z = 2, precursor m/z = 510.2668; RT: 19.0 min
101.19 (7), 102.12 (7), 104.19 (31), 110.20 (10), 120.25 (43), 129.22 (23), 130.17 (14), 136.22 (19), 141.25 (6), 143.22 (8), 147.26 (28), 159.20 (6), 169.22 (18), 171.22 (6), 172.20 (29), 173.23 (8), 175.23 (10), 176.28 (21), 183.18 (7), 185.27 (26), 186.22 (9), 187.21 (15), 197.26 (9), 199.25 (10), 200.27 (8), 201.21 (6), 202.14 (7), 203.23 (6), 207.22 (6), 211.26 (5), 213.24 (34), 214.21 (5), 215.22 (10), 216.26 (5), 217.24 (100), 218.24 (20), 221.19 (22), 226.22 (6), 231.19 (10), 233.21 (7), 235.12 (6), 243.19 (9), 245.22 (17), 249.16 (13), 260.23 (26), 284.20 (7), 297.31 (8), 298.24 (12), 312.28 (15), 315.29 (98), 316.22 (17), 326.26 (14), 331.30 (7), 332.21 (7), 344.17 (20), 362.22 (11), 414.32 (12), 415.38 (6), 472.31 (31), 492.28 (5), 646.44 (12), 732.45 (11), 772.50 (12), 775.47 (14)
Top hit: MLETMVPAK (99%)
Modified residues: none
Monoisotopic mass: 1018.5191 Da
Explained intensity: 34%
Cleavages seen: 6 of 8
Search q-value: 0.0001
Measured neutral mass: 1018.519 Da
Order not shown by the fragments: M1-L2, T4-M5
Peak labels: 129.22 y1-H2O+ | 147.26 y1+ | 217.24 a2+ | 218.24 y2+ | 245.22 b2+ | 297.31 y3-H2O+ | 298.24 y3-NH3+ | 315.29 y3+ | 414.32 y4+ | 646.44 y6+ | 775.47 y7+

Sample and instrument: Biological source: Apis mellifera. Conditions of this sample: material: hemocytes; extract: cell-surface tryptic shaving peptides. The peptides come from proteins digested with trypsin. Which instrument and fragmentation? Orbitrap Exploris 240 and HCD. The fragment scans are low resolution (about ±0.5 m/z).